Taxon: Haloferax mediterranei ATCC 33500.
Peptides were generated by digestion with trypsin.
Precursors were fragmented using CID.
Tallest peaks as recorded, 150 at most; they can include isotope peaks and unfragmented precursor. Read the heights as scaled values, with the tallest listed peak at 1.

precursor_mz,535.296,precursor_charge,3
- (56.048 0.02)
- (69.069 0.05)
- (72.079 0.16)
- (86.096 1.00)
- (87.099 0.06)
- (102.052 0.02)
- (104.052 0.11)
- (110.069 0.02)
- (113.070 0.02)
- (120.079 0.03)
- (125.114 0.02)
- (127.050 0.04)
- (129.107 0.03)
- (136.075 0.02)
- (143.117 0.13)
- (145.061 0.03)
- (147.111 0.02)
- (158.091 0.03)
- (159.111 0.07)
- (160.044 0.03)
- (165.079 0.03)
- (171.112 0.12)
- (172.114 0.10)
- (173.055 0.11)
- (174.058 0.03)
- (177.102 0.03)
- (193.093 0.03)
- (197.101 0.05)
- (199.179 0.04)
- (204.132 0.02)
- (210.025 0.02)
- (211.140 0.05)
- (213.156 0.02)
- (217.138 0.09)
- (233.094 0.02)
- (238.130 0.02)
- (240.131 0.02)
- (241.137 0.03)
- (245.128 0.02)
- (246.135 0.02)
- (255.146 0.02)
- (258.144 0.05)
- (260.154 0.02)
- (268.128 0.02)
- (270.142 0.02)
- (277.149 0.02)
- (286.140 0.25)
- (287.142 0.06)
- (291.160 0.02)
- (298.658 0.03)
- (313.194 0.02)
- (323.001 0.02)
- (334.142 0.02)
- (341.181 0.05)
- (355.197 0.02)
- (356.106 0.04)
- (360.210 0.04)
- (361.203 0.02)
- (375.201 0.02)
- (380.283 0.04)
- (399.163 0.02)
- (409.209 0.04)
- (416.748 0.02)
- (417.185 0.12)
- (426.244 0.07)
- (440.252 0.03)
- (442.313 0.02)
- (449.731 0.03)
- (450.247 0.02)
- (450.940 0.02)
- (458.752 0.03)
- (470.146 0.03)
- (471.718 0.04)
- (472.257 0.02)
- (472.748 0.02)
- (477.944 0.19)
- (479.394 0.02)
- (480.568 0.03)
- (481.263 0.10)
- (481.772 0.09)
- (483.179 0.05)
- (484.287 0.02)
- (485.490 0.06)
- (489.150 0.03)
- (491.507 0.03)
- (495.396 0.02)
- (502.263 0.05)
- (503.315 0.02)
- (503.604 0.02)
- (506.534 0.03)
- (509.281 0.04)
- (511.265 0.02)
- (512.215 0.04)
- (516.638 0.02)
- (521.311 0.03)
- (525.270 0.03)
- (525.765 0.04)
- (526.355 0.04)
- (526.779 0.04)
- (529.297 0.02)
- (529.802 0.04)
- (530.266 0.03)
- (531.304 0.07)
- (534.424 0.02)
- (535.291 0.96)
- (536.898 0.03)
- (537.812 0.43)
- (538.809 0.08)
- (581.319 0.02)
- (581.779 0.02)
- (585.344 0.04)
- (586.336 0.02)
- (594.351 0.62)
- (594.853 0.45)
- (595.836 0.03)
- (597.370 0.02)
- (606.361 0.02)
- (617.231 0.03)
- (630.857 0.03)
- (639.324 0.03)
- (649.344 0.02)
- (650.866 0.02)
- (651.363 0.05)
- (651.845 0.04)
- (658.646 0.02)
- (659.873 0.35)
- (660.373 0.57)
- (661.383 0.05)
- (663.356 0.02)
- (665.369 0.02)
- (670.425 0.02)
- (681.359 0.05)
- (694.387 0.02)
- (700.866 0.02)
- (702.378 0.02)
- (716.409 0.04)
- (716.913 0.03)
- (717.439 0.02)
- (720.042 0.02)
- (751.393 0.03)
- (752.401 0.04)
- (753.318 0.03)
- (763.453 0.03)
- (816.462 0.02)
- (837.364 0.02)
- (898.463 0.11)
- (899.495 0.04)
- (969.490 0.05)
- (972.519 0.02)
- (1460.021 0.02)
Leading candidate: GDIMLLEIHRPGPR
Est. probability: 99%
Mods: none; Molecular formula: C70H118N22O19S; Calculated monoisotopic mass: 1602.8664 Da; Bonds covered: 8 of 13; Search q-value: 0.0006; Neutral mass: 1602.866 Da; Order not fixed by the main ion series: G1-D2, H9-R10, P11-R14
Identified fragments: imm L/I = 86.10; imm L/I isotope = 87.10; imm M = 104.05; imm H = 110.07; a2 = 145.06; y1-NH3 = 158.09; b2 = 173.06; b2 isotope = 174.06; y2-NH3 = 255.15; a3 = 258.14; b3-H2O = 268.13; b3 = 286.14; b3 isotope = 287.14; y6++ = 360.21; b4-H2O = 399.16; y7++ = 416.75; b4 = 417.19; y4 = 426.24; y11+++ = 440.25; y8-H2O++ = 472.26; y8-NH3++ = 472.75; y12+++ = 477.94; y8++ = 481.26; precursor-H2O+++ = 529.30; b5 = 530.27; precursor+++ = 535.29; y9++ = 537.81; y10-H2O++ = 585.34; y10++ = 594.35; y10++ isotope = 594.85; y11-H2O++ = 650.87; y11-NH3++ = 651.36; y11++ = 659.87; y11++ isotope = 660.37; y6-NH3 = 702.38; y12++ = 716.41; y12++ isotope = 716.91